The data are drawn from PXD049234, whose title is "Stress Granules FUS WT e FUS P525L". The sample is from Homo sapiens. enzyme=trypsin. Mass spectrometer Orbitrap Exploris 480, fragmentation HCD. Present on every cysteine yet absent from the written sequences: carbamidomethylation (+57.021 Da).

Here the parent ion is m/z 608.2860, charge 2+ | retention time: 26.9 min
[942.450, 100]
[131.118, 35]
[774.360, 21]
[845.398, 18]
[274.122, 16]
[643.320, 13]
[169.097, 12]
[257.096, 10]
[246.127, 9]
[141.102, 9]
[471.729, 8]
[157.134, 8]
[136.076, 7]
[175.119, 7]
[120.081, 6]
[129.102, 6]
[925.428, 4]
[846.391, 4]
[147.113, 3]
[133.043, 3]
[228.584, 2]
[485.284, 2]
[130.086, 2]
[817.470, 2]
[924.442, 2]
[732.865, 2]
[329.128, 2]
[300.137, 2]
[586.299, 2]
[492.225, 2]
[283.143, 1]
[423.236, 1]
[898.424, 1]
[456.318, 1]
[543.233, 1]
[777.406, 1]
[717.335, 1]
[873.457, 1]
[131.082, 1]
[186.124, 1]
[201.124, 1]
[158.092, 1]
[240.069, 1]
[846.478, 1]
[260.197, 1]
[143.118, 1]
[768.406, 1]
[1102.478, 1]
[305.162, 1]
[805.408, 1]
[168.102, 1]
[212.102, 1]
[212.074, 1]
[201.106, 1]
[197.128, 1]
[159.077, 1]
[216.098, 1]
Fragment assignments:
120.08 → imm. F
133.04 → imm. C(cam)
136.08 → imm. Y
141.10 → int PA-CO
158.09 → y1-NH3
169.10 → int PA
175.12 → y1
246.13 → a2
274.12 → b2
300.14 → int PAM
305.16 → y2-NH3
329.13 → int CPA
423.24 → y3
471.73 → y8²⁺
543.23 → y9-NH3²⁺
586.30 → y4
643.32 → y5
774.36 → y6
845.40 → y7
924.44 → y8-H2O
925.43 → y8-NH3
942.45 → y8
1102.48 → y9
Sequence: LCPAMGYTFR, 99%
Mods: only the fixed ones | Elemental formula: C54H82N14O14S2 | Calculated monoisotopic mass: 1214.5576 Da | Bond coverage: 8 of 9 | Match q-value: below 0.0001 | From protein: Fibronectin type III domain-containing protein 3B (FNDC3B, Q53EP0) | Location: 441-450 | Taxon: Homo sapiens | Measured neutral mass: 1214.557 Da | Residues whose order the peaks leave open: T8-F9